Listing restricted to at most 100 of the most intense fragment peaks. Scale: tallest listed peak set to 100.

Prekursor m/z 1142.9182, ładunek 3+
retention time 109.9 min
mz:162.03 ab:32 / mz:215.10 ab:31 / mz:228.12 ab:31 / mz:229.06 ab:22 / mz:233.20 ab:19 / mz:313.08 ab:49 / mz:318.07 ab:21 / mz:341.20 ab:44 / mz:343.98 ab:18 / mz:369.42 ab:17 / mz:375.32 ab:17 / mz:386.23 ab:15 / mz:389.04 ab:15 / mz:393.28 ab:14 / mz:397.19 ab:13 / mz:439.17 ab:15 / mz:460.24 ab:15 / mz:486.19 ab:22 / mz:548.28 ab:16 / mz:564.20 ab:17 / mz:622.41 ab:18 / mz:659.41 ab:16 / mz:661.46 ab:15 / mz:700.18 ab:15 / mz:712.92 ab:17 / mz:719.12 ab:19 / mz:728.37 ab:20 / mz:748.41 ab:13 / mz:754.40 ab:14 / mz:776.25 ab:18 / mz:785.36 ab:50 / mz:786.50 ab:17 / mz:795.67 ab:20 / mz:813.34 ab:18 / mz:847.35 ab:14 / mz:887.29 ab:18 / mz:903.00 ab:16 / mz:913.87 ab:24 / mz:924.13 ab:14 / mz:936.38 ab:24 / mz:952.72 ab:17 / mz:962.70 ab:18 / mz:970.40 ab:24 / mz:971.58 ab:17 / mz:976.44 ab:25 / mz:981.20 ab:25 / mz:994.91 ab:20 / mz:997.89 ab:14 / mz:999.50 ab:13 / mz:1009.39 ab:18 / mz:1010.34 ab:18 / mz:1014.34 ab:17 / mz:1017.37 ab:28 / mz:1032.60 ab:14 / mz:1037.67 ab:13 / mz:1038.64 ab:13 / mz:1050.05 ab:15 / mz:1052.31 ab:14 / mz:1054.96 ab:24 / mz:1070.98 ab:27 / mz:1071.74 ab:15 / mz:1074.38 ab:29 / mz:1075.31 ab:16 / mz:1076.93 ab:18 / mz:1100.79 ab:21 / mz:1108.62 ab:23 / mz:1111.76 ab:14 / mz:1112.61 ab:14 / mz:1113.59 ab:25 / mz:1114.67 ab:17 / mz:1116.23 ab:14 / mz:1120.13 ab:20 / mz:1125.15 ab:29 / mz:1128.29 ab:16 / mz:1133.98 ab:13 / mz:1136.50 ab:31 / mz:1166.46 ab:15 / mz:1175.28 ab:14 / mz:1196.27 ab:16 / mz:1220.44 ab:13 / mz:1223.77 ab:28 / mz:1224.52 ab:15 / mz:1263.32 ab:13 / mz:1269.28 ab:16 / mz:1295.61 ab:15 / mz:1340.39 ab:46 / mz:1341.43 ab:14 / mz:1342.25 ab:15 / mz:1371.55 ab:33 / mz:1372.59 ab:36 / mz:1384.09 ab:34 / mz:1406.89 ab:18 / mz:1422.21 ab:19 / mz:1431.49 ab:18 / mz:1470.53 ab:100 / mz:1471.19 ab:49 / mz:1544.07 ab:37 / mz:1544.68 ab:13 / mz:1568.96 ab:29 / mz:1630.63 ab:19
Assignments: 228.12: b3; 341.20: b4; 389.04: y3; 393.28: y8^2+; 486.19: y4; 728.37: y7; 748.41: b7; 785.36: y8; 786.50: y8 iso1; 1076.93: b21^2+; 1340.39: y26^2+; 1371.55: y13; 1372.59: y13 iso1; 1470.53: y28^2+ or y14; 1471.19: b29^2+; 1544.07: y29^2+
Top hit: AVGIFPYYAPEEIAHAGGLVPFGVWGGQGPIEK, fairly high, 90%
Mods: none
Monoisotopic mass: 3425.7448 Da
Precursor mass error: -3.5 ppm
Cleavages seen: 9 of 32
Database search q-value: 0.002
Protein match: 2-hydroxyglutaryl-CoA dehydratase D-component (hgdB, D6GTN6)
Location: 32-64
Protein's organism: Filifactor alocis
Stretches of unproven order: A1-G3, F5-Y7, Y8-V20, F22-W25, G27-G29, I31-K33

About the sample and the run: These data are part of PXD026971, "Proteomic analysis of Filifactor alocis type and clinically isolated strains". The sample derives from Filifactor alocis. Experimental condition: material: cells; medium: fastidious anaerobe agar; time: 3 days; extract: tryptic digest (PreOmics iST). The peptides come from proteins digested with trypsin. Instrument = Orbitrap Fusion; fragmentation = HCD. Expect fragment mass errors of up to 0.5 m/z.